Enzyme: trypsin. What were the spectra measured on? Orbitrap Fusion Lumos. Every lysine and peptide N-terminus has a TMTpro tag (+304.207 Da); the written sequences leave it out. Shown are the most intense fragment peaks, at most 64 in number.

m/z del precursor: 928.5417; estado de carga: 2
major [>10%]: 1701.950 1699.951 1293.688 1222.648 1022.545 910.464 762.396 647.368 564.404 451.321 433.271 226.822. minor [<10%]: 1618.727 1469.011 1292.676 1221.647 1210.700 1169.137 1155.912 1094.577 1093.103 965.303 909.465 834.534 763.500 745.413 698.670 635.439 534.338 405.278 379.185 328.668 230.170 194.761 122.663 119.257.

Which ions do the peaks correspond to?
405.278  a(1)
433.271  b(1)
451.321  y(1)
564.404  y(2)
635.439  y(3)
647.368  b(3)
762.396  b(4)
763.500  y(4)
834.534  y(5)
909.465  b(5)
1022.545  b(6)
1221.647  b(8)
1222.648  b(8) M+1
1292.676  b(9)

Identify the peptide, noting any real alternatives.
QVDDFLAQALK
Probability: 0.99

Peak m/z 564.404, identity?
m/z 564.404 is due to y(2), that is, the last 2 residues (LK), charge 1+.

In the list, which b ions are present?
b1, b3, b4, b5, b6, b8 and b9.